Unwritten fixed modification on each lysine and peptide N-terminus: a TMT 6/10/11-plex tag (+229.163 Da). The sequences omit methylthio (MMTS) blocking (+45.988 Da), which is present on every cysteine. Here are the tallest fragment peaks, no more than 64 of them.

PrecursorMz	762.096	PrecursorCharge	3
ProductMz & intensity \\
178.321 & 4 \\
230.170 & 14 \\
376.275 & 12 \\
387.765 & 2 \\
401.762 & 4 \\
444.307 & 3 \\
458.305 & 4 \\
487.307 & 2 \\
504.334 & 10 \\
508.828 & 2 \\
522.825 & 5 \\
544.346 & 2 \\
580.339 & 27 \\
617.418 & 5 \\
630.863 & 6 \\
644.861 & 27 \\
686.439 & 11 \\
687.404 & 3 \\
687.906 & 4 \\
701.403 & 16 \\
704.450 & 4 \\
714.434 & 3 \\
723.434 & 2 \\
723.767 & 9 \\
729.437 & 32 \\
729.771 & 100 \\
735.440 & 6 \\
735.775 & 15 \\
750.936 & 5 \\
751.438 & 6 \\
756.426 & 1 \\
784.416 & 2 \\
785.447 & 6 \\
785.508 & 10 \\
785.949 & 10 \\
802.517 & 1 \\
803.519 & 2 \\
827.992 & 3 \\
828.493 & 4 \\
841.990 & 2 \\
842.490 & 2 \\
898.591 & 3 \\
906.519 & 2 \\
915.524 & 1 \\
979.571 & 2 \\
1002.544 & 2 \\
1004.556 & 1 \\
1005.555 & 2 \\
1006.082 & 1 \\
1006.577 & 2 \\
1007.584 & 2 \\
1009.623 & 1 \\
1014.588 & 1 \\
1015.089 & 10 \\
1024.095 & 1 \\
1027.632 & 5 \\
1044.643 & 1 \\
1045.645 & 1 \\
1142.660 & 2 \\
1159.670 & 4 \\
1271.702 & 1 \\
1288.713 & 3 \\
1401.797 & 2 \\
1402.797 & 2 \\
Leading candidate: SKQLEDELVS(+79.97)LQK
Confidence in the match: 99%
Close rivals: nothing close
Intensity explained: 49%
Bonds covered: 10 of 12
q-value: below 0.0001
Neutral mass: 2283.266 Da
Order not shown by the fragments: S1-Q3
Annotation:
* 230.170 = intact tag
* 376.275 = y1
* 401.762 = b3++
* 458.305 = b4++
* 487.307 = y2-NH3
* 504.334 = y2
* 522.825 = b5++
* 580.339 = b6++
* 617.418 = y3
* 644.861 = b7++
* 686.439 = y4-H3PO4
* 701.403 = b8++
* 729.437 = p-H3PO4+++
* 750.936 = b9++
* 751.438 = b9++ 13C
* 756.426 = p-NH3+++
* 784.416 = y4
* 785.447 = b10-H3PO4++
* 785.949 = b10-H3PO4++ 13C
* 802.517 = b3
* 841.990 = b11-H3PO4++
* 842.490 = b11-H3PO4++ 13C
* 1044.643 = b5
* 1045.645 = b5 13C
* 1159.670 = b6
* 1288.713 = b7
* 1401.797 = b8
* 1402.797 = b8 13C

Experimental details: Sample organism: Mus musculus. The sample: strain: C57BL/6J; material: quadriceps muscle; extract: TiO2 phosphopeptide enrichment (acetyl-lysine flow-through); sex: female; mixed groups: young, aged, aged + Corylin, pooled reference. Proteolysis was carried out with trypsin. Instrument: Orbitrap Fusion Lumos.